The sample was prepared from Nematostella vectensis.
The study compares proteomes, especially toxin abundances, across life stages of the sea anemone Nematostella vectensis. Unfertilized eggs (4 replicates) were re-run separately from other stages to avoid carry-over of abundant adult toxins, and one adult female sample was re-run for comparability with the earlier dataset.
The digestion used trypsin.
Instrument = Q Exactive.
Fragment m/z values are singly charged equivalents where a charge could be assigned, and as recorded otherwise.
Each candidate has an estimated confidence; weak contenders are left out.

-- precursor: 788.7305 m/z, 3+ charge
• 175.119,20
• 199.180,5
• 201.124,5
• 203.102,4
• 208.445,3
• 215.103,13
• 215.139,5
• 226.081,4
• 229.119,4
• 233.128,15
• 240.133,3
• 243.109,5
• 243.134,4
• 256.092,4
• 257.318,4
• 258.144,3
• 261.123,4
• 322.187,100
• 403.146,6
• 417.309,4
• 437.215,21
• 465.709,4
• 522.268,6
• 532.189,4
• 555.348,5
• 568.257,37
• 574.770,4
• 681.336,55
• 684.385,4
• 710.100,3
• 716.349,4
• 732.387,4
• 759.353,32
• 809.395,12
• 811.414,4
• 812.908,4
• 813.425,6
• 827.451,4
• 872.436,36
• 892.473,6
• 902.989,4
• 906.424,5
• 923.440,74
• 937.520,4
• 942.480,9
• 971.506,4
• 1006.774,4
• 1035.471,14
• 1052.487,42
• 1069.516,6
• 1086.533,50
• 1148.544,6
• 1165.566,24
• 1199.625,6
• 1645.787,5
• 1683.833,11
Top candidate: [Carbamyl]-TEEEKVIVDILENQLMDFR
Confidence: 0.90
Modifications: carbamylation on the N-terminus; Chemical formula: C102H166N26O36S; Calculated monoisotopic mass: 2363.1679 Da; Precursor error: +0.8 ppm; From protein: glutathione transferase (NEMVEDRAFT_v1g184426, A7S183); Species: Nematostella vectensis; Neutral mass: 2363.170 Da
Peak assignments: y1 = 175.119; internal DI-CO = 201.124; internal VD = 215.103; internal LE-CO = 215.139; internal DI = 229.119; internal EK-H2O = 240.133; internal NQ = 243.109; internal LE = 243.134; b2-H2O = 256.092; internal EK = 258.144; y2 = 322.187; b3 = 403.146; y3 = 437.215; b4 = 532.189; y4 = 568.257; y9-NH3 2+ = 574.770; y5 = 681.336; b6 = 759.353; y6 = 809.395; b7 = 872.436; y7 = 923.440; b8 = 971.506; y8 = 1052.487; b9-NH3 = 1069.516; b9 = 1086.533; y9-NH3 = 1148.544; y9 = 1165.566; b10 = 1199.625; b14 = 1683.833